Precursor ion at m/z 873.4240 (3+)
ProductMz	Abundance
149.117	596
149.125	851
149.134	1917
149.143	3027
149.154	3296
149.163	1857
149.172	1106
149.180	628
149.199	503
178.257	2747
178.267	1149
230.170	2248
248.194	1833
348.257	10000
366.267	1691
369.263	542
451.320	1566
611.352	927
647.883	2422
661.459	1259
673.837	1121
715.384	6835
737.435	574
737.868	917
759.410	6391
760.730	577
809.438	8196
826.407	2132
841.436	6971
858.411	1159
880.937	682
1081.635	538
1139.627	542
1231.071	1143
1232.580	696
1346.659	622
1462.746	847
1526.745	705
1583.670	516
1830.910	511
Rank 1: [+304.2071]-K[+304.2071]C[+57.0215]SC[+57.0215]SDQTGQC[+57.0215]SC[+57.0215]K[+304.2071]
P(correct): 90%
Runners-up: none found
Elemental formula: C85[13C]21H179N25[15N]6O36S4 | Error: -1.4 ppm | Bond coverage: 6 of 13 | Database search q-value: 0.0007 | Taxon: Mus musculus | Measured neutral mass: 2617.250 Da | Order taken from the database: C2-D6, T8-Q10, C11-S12
Peak annotations: b1++ at 369.263 | y1+ at 451.320 | y2+ at 611.352 | b6++ at 673.837 | b7++ at 737.868 | y4+ at 858.411 | b10++ at 880.937 | b6+ at 1346.659

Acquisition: The sample under study is from Mus musculus. Conditions of this sample: material: heart. The digesting enzyme was trypsin. Measured on Orbitrap Fusion Lumos (HCD).